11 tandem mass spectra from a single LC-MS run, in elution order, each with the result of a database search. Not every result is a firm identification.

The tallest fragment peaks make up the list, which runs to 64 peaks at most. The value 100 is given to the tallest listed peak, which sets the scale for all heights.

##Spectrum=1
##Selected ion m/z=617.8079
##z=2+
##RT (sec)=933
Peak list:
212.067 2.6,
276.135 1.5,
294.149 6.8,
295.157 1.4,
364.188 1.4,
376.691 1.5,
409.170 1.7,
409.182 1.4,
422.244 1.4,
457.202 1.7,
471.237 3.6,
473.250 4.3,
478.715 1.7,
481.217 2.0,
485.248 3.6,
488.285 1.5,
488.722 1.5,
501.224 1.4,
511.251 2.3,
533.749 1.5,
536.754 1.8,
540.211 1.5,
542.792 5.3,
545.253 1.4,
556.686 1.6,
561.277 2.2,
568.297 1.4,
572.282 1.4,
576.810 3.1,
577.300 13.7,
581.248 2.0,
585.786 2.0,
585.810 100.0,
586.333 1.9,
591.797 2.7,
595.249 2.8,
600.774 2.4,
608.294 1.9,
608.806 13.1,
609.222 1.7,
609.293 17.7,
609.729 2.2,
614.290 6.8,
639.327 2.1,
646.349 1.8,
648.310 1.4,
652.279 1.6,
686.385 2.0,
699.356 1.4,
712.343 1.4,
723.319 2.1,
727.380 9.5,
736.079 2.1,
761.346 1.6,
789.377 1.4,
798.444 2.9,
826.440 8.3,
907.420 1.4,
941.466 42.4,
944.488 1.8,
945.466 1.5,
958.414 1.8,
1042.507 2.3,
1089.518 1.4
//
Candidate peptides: {"NVRDQ(+0.98)LVDM(+15.99)K": "98%"}
Mods: deamidation on Q5 and oxidation on M9
Order taken from the database: N1-V2, R3-D4, M9-K10
Fragment assignments: 585.810 = p-CH4SO++, 941.466 = b8, 609.293 = p-NH3++, 608.806 = p-H2O++, 727.380 = b6, 826.440 = b7, 294.149 = y2, 614.290 = b5, 485.248 = b4, 471.237 = b8++, 798.444 = a7, 511.251 = y8++, 409.170 = y3, 364.188 = b6++

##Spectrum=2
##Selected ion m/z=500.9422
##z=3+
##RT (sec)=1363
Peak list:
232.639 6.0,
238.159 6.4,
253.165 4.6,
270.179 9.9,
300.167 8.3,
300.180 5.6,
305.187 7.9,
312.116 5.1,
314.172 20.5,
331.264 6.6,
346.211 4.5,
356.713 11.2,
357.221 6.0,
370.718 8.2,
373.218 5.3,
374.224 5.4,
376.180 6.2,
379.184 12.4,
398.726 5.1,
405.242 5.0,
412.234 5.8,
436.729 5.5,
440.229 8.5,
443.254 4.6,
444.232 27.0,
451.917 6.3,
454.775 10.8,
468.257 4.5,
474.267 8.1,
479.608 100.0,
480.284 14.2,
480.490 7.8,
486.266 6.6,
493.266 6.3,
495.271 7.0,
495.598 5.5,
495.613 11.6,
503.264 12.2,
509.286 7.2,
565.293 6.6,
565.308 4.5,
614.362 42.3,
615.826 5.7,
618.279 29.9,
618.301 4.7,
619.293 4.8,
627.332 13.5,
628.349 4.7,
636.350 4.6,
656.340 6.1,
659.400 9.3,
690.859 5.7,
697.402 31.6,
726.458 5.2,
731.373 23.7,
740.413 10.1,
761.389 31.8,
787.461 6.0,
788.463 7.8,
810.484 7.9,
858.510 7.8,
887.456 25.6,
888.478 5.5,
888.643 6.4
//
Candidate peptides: {"IRH(+57.02)YLM(+15.99)LQTPR": "35%", "(+57.02)-IRHYLM(+15.99)LQTPR": "15%"}
The fragments leave the site open.
Fragment assignments (top candidate): 479.608 = p-CH4SO+++, 614.362 = y5, 761.389 = y6, 697.402 = y6-CH4SO, 444.232 = b6++, 887.456 = b6, 314.172 = b4++, 627.332 = b4, 740.413 = b5, 370.718 = b5++, 810.484 = y7-CH4SO, 495.271 = p-NH3+++, 232.639 = b3++, 373.218 = y3, 253.165 = b2-NH3

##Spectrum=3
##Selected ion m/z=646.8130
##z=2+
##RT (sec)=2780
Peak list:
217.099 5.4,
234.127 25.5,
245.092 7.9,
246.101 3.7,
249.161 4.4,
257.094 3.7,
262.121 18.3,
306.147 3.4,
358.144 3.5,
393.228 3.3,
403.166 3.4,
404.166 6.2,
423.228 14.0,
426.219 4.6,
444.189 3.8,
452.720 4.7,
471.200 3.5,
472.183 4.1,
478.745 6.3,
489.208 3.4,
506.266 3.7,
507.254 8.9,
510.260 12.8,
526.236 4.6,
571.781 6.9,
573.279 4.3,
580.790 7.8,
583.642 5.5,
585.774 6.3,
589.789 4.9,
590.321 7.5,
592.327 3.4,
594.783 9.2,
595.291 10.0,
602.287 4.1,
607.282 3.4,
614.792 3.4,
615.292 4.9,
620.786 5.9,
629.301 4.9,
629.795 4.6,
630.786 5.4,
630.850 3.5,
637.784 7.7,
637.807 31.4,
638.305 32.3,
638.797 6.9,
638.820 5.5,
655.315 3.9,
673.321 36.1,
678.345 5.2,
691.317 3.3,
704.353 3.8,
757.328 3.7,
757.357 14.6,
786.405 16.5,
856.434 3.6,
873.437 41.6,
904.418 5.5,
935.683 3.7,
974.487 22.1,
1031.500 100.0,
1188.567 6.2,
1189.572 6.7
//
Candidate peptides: {"NFGTSLYSM(+31.99)IK": "85%"}
Mods: dioxidation on M9
Order taken from the database: M9-K11
Fragment assignments: 1031.500 = y9, 873.437 = y7, 673.321 = y5, 638.305 = p-NH3++, 637.807 = p-H2O++, 234.127 = a2, 974.487 = y8, 262.121 = b2, 786.405 = y6, 423.228 = y3, 510.260 = y4, 507.254 = y9-H2O++, 245.092 = b2-NH3, 580.790 = y10-H2O++, 478.745 = y8-H2O++, 589.789 = y10++, 602.287 = b6-H2O, 655.315 = y5-H2O, 306.147 = int FGT, 403.166 = b4-NH3, 489.208 = b5-H2O

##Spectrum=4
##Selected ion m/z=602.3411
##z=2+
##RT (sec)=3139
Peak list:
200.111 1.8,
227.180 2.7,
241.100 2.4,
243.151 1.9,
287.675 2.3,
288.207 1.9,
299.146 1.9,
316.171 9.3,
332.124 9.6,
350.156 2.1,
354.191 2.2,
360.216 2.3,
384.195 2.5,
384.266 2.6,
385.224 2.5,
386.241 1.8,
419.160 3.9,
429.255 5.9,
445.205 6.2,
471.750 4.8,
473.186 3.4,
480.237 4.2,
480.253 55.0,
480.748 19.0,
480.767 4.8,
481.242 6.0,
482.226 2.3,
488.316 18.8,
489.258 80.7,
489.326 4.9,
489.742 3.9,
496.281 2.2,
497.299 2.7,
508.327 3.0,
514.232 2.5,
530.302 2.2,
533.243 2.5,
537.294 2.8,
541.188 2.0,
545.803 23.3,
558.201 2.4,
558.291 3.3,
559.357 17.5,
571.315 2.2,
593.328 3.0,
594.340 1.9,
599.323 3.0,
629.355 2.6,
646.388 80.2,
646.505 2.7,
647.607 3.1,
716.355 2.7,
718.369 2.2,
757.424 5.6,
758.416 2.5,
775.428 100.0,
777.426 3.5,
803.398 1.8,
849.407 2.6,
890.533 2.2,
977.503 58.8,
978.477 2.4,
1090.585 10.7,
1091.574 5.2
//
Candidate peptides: {"ILW(+15.99)ESASLLR": "90%"}
Mods: oxidation on W3
Order taken from the database: L9-R10
Fragment assignments: 775.428 = y7, 489.258 = y8++, 646.388 = y6, 977.503 = y8, 480.253 = y8-H2O++, 545.803 = y9++, 480.748 = y8-NH3++, 488.316 = y4, 559.357 = y5, 1090.585 = y9, 332.124 = int W(+15.99)E, 445.205 = int LW(+15.99)E, 429.255 = b3, 757.424 = y7-H2O, 558.291 = b4, 593.328 = p-H2O++, 537.294 = y9-NH3++, 716.355 = b6, 384.266 = y3-NH3, 629.355 = y6-NH3, 758.416 = y7-NH3, 288.207 = y2, 803.398 = b7

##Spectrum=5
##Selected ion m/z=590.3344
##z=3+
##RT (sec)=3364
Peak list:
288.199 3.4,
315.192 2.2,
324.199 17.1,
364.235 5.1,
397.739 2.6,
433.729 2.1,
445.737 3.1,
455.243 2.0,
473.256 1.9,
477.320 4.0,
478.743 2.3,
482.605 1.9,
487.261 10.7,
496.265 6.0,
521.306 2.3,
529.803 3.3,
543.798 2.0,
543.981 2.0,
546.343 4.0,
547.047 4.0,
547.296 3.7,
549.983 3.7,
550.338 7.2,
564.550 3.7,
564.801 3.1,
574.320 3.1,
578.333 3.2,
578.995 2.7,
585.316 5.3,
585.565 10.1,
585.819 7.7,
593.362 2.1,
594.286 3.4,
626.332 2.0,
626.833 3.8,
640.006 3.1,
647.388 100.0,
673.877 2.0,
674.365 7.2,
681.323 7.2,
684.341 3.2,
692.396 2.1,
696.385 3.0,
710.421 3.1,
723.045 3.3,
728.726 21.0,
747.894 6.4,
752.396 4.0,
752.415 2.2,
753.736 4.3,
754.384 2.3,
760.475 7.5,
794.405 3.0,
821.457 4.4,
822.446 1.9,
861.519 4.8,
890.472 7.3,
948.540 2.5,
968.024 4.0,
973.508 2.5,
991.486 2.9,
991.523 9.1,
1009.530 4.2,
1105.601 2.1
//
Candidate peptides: {"IHLIST(+27.99)QSTIPYVLR": "70%", "IHLIS(+27.99)TQSTIPYVLR": "15%"}
The fragments leave the site open.
Fragment assignments (top candidate): 647.388 = y5, 324.199 = y5++, 991.523 = b9-H2O, 760.475 = y6, 890.472 = b8-H2O, 550.338 = y4, 496.265 = b9-H2O++, 364.235 = b3, 861.519 = y7, 821.457 = b7, 1009.530 = b9, 477.320 = b4, 546.343 = b5-H2O, 288.199 = y2, 529.803 = y9-H2O++, 445.737 = b8-H2O++, 948.540 = y8, 1105.601 = b10-NH3

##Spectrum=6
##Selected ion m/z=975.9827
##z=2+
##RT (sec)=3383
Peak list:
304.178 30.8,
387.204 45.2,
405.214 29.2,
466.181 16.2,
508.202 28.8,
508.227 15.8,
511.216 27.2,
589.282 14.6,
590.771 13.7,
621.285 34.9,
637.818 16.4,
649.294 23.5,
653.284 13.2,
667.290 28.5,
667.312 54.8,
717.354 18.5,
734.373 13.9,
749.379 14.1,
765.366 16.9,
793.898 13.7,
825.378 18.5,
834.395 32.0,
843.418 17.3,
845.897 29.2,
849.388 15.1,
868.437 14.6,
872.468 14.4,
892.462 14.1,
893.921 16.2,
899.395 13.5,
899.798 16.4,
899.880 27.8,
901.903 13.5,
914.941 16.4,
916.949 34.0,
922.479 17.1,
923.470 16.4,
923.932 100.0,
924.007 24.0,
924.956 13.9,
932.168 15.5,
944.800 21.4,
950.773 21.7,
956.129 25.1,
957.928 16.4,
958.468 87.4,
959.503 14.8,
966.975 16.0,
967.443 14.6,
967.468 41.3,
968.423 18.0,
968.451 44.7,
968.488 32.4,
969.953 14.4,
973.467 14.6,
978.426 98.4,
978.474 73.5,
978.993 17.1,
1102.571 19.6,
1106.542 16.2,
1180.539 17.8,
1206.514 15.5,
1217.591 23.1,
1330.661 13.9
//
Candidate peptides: no reliable match

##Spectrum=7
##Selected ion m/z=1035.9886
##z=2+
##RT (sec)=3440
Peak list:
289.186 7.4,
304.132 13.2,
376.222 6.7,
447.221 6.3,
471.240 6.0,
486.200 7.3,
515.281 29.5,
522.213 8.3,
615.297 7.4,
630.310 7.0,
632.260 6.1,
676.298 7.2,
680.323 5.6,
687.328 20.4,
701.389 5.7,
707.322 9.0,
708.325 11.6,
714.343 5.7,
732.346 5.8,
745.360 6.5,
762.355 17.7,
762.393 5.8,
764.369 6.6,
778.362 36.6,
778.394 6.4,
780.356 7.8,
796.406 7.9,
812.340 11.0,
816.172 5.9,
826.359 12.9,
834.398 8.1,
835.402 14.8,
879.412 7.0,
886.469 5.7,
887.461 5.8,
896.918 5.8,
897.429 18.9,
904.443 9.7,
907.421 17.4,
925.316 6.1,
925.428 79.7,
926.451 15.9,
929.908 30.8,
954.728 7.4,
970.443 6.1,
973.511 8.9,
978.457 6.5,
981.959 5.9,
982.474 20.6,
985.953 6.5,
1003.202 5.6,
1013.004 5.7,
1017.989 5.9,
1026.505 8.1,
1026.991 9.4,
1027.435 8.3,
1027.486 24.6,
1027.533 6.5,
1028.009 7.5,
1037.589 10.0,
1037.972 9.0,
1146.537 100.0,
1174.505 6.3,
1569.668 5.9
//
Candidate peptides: {"VLYSS(+27.99)EAFPTNFGDPEAAK": "45%", "VLYS(+27.99)SEAFPTNFGDPEAAK": "45%"}
The fragments leave the site open.
Fragment assignments (top candidate): 1146.537 = y11, 925.428 = b8, 778.362 = b7, 929.908 = y17++, 515.281 = y5, 687.328 = y7, 897.429 = a8, 907.421 = b8-H2O, 707.322 = b6, 834.398 = y8, 289.186 = y3, 630.310 = y6, 376.222 = b3

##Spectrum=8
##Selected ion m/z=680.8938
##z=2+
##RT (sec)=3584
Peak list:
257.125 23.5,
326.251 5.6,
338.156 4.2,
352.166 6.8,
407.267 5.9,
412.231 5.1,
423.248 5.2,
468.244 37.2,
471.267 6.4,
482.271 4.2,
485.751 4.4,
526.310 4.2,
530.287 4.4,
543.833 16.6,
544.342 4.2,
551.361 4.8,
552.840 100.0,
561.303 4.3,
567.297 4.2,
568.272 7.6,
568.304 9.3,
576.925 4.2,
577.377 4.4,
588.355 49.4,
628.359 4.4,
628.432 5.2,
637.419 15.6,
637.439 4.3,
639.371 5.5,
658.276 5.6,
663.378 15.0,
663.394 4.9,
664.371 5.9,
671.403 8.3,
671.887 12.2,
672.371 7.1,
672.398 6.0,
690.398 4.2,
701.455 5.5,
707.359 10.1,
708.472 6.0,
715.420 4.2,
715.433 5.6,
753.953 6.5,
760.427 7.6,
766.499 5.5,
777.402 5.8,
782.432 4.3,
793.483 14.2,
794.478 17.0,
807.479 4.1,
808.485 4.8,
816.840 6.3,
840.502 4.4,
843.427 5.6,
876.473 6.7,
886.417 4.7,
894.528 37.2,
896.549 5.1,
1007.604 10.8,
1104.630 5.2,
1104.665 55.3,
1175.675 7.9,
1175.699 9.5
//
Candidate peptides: {"GQAPLTLLVGYTK": "99%"}
Mods: none
Termini: one end was not made by the enzyme
Order taken from the database: G1-Q2, G10-K13
Fragment assignments: 552.840 = y10++, 1104.665 = y10, 588.355 = y11++, 468.244 = y4, 894.528 = y8, 257.125 = b3, 794.478 = b8, 543.833 = y10-H2O++, 663.378 = b7-H2O, 793.483 = y7, 671.887 = p-H2O++, 1007.604 = y9, 1175.699 = y11, 568.304 = b6, 672.371 = p-NH3++, 664.371 = b7-NH3

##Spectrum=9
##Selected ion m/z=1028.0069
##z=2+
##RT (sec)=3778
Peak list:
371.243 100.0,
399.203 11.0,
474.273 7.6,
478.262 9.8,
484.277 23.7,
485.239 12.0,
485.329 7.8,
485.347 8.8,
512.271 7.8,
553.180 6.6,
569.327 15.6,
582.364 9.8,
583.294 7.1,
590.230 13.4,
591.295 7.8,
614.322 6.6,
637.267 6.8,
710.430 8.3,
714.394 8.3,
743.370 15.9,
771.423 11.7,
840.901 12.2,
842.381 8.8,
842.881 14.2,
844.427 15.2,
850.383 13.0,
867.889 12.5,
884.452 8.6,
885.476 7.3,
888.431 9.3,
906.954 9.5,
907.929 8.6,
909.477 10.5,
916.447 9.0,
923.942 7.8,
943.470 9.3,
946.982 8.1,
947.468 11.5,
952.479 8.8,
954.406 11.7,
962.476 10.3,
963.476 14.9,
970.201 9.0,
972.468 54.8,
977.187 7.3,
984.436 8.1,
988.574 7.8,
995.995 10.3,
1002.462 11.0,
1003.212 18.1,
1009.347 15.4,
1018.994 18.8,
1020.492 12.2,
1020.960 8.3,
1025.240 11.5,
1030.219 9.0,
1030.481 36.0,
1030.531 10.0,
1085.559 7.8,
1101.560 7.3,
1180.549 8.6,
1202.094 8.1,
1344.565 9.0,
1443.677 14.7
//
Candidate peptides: {"ELLQEEDLIEEDDIPVR": "60%"}
Fragment assignments: 371.243 = y3, 972.468 = y8, 484.277 = b4, 1018.994 = p-H2O++, 963.476 = y16++, 906.954 = y15++, 952.479 = b8-H2O, 714.394 = y6, 1085.559 = y9

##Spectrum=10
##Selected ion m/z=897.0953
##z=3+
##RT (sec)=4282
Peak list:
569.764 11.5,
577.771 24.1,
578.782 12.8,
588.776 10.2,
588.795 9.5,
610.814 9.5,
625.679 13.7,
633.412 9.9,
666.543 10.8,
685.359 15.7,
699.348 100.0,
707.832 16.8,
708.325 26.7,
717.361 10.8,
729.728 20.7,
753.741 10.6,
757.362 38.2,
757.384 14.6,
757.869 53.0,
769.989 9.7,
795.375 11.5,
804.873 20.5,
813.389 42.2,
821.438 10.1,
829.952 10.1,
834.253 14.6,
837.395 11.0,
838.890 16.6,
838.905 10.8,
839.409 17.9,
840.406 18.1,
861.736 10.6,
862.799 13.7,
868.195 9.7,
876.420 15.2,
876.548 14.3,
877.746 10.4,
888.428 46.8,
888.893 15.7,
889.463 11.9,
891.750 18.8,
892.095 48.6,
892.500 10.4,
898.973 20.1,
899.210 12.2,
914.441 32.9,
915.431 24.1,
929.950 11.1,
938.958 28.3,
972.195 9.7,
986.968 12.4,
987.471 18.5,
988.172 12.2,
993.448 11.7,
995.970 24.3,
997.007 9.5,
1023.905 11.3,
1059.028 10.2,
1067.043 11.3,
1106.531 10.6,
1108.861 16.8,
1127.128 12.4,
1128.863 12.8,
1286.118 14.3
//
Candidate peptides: {"FFKPAMPFDWM(+15.99)VYVTNPDGSPAR": "25%", "FFKPAM(+15.99)PFDWMVYVTNPDGSPAR": "10%", "FFKPAMPFDW(+15.99)MVYVTNPDGSPAR": "5%"}
The fragments leave the site open.
Fragment assignments (top candidate): 699.348 = y7, 757.869 = b12++ iso1, 888.428 = b14++, 813.389 = y8, 757.362 = b12++, 914.441 = y9, 938.958 = b15++, 995.970 = b16++, 804.873 = y14++, 987.471 = b16-NH3++, 707.832 = b11++, 838.890 = b13++, 986.968 = b16-H2O++, 795.375 = y8-H2O, 929.950 = b15-H2O++, 588.795 = y11++

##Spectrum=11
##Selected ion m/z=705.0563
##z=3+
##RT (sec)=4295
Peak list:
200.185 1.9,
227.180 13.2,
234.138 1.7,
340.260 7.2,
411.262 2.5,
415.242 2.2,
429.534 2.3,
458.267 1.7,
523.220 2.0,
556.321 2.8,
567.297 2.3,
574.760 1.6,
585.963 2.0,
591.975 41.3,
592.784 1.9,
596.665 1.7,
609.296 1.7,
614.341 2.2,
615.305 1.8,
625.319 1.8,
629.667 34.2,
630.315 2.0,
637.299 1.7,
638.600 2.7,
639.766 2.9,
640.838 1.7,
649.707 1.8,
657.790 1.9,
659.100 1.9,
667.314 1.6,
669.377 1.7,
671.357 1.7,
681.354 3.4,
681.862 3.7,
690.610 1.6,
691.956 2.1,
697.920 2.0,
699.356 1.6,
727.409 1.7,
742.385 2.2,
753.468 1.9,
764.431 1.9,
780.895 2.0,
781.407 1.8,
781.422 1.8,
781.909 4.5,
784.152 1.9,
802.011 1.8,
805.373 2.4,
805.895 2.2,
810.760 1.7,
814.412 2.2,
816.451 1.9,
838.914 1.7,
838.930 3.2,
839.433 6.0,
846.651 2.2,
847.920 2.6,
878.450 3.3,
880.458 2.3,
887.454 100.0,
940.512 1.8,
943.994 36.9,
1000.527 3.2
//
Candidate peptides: {"LLLPDSLTTW(+3.99)EIHGVSLSK": "35%"}
Fragment assignments: 887.454 = y16++, 591.975 = y16+++, 943.994 = y17++, 629.667 = y17+++, 227.180 = b2, 340.260 = b3, 839.433 = y15++ iso1, 781.909 = b14-H2O++, 681.862 = y12++ iso1, 681.354 = y12++, 878.450 = y16-H2O++, 838.930 = y15++, 1000.527 = y18++, 781.407 = y14++, 940.512 = b17++, 727.409 = y7

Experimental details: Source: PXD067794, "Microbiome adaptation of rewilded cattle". Material from Bos taurus was analysed. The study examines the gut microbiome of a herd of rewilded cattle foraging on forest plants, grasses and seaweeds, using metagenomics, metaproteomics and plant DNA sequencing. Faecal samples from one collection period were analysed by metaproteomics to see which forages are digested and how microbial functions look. Recorded for this sample: material: feces; setting: rewilded free-ranging herd, forest and coastal foraging; extract: microbial cell protein, in-gel tryptic digest. Proteins were digested with trypsin. Note that the instrument was timsTOF Pro.